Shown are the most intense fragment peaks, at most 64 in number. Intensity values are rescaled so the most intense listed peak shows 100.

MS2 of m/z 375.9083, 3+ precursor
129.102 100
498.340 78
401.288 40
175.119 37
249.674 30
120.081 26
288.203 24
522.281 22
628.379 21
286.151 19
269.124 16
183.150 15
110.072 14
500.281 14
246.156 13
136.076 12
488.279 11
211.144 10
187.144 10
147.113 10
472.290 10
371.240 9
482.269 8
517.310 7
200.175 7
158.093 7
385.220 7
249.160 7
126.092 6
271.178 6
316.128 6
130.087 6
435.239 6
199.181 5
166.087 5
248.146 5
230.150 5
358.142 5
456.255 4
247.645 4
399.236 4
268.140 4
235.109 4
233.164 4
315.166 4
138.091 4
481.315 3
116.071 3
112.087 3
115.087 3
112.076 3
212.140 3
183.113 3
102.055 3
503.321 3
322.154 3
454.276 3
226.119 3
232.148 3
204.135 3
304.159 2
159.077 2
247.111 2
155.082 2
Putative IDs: {"ERITKPLIR": "95%"}
Modified residues: none
Chemical formula: C50H92N16O13
Calculated mass: 1124.7030 Da
Mass error: +0.1 ppm
Bonds covered: 7 of 8
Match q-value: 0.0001
Ion assignments: {"y4": 498.340, "y3": 401.288, "y1": 175.119, "y4 2+": 249.674, "y2": 288.203, "b5": 628.379, "b2": 286.151, "b2-NH3": 269.124, "int PL-CO": 183.150, "b4": 500.281, "int PL": 211.144, "a4": 472.290, "a3": 371.240, "b4-H2O": 482.269, "y1-NH3": 158.093, "y2-NH3": 271.178, "int TK": 230.150, "b3": 399.236, "b2-H2O": 268.140, "y4-NH3": 481.315, "R-NH3 immonium": 112.087, "int TK-H2O": 212.140, "a1": 102.055}

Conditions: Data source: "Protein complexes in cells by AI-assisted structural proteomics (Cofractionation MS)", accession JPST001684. The specimen is from Bacillus subtilis subsp. subtilis str. 168. Sample details: strain: 168. Cleavage enzyme: trypsin. The instrument was Q Exactive.